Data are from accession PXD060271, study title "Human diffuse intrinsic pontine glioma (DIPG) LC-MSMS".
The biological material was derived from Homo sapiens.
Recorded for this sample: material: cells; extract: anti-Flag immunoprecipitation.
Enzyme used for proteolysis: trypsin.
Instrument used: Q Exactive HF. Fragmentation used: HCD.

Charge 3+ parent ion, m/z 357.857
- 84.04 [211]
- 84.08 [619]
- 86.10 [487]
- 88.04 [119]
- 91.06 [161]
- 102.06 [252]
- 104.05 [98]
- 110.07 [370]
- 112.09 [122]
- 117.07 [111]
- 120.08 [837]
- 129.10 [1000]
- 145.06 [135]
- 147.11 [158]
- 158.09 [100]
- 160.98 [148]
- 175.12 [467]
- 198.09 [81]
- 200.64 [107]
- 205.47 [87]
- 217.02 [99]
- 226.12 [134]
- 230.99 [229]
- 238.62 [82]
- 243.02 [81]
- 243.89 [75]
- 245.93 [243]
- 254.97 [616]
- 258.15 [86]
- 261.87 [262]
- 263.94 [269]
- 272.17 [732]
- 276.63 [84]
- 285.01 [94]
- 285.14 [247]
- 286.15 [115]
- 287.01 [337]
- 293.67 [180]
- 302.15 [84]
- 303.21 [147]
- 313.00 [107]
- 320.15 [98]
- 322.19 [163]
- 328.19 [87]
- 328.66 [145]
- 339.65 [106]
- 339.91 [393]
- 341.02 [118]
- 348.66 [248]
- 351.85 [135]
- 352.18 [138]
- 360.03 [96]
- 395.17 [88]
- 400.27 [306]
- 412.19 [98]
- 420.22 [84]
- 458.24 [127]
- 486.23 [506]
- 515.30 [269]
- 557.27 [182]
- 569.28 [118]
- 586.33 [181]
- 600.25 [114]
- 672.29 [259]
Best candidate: REAEADKPR
Match confidence: high
Alternatives: -
Modified residues: none; Calculated monoisotopic mass: 1070.5469 Da; Share of listed intensity explained: 37%; Cleavages seen: 7 of 8; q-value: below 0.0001; Protein: Ribosome biogenesis protein NOP53 (NOP53, Q9NZM5); Organism: Homo sapiens
Fragment matches:
mz,ion
175.12,y1
272.17,y2
400.27,y3
200.64,y3++
515.30,y4
258.15,y4++
586.33,y5
293.67,y5++
458.24,y8++
286.15,b2
486.23,b4
557.27,b5
672.29,b6
158.09,y1-NH3
351.85,precursor-H2O+++
352.18,precursor-NH3+++
84.04,imm E-H2O
84.08,imm K-NH3
88.04,imm D
102.06,imm E
112.09,imm R-NH3